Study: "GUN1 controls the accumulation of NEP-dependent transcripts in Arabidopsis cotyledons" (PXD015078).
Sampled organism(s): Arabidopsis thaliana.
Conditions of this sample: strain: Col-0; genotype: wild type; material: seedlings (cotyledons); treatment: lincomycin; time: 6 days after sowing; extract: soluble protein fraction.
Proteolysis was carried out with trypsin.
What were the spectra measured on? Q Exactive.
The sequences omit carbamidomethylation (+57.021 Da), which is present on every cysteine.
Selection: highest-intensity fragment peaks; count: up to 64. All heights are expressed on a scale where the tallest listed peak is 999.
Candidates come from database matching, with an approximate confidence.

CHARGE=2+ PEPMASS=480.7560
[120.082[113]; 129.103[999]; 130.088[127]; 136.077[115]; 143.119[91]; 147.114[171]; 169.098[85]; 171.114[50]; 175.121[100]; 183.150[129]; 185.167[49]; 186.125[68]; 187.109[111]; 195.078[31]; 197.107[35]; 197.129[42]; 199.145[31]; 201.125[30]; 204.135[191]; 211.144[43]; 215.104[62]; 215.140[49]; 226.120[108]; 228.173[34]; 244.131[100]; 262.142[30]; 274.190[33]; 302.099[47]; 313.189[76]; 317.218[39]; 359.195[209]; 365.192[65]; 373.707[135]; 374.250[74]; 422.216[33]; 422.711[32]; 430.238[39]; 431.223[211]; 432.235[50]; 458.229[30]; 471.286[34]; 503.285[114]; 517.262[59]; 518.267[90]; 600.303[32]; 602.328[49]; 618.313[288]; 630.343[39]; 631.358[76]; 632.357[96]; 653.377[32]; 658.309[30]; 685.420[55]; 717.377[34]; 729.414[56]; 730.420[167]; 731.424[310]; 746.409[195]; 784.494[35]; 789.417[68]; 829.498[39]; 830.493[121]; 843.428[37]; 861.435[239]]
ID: VDKDEGLGK [99%]
PTMs: none | Calculated monoisotopic mass: 959.4924 Da | Precursor mass error: +5.3 ppm | Intensity explained: 51% | Measured neutral mass: 959.497 Da | Termini: one end was not made by the enzyme
Matched peaks:
ion	m/z
y(1)-18	129.103
y(1)-17	130.088
y(1)	147.114
y(2)-18	186.125
a(2)	187.109
y(2)	204.135
b(2)	215.104
int. DEG	302.099
y(3)	317.218
y(7)-17^2+	365.192
y(7)^2+	373.707
y(8)-18^2+	422.216
y(8)-17^2+	422.711
y(8)^2+	431.223
b(4)	458.229
y(5)	503.285
y(6)-18	600.303
y(6)	618.313
y(7)	746.409
y(8)-18	843.428
y(8)	861.435